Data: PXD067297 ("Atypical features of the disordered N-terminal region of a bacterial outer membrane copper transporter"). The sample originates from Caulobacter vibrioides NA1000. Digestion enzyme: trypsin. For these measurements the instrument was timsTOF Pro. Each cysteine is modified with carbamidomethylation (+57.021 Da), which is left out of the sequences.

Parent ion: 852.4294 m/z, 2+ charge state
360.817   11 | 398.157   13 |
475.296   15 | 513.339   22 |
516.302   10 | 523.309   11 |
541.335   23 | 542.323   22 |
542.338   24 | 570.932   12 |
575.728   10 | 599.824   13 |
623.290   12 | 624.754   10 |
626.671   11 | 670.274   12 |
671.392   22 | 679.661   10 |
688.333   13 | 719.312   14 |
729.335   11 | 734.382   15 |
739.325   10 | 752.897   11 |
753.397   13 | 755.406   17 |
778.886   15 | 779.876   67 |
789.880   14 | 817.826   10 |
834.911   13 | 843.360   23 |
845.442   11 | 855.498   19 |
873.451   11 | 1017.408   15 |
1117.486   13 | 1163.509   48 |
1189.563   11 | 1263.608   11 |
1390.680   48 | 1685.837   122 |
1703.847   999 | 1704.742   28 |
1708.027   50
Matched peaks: y4 475.296, y9 1163.509, y11 +KV 1390.680, b5 541.335, y10-NH3 2+ 623.290, y13-H2O 2+ 778.886, a5 513.339, precursor 1703.847
Likeliest peptide: EALKVEWDEEKAEK
Match probability: 60%
Observed mass: 1702.844 Da